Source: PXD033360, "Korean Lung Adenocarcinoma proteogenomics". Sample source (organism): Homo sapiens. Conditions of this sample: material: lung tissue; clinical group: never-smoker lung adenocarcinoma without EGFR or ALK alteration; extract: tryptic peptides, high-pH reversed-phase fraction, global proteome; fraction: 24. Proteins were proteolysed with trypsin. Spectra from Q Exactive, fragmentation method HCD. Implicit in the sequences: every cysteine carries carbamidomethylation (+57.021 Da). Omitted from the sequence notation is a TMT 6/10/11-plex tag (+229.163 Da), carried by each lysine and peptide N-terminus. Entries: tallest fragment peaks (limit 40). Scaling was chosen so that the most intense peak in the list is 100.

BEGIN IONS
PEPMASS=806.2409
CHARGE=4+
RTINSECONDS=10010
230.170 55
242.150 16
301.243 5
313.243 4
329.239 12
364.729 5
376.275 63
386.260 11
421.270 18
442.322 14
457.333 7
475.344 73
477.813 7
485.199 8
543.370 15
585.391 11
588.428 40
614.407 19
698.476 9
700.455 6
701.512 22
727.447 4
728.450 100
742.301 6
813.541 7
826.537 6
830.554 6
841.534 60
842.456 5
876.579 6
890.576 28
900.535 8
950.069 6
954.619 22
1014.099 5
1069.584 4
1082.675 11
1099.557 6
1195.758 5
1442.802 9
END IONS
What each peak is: y1 376.275, y2 475.344, y3 588.428, y4 701.512, y5 830.554, y11 1442.802, y12^2 900.535, y13^2 950.069, y14^2 1014.099, b1 329.239, b2 442.322, b3 543.370, b4 614.407, b5 728.450, b6 841.534, b7 954.619, b8 1082.675, b9 1195.758, b12^2 890.576, y2-18 457.333, a1 301.243, a5 700.455, a6 813.541, int(LQ) 242.150, int(PSAND) 485.199, int(QVK) 585.391, int(LQVK) 698.476, tag ion 230.170
Hits:
1. VITANILQLQVKPSANDQELLVK	99%
Mods: only the fixed ones; Error: -0.7 ppm; Intensity explained: 89%; Protein's organism: Homo sapiens; Precursor neutral mass: 3220.934 Da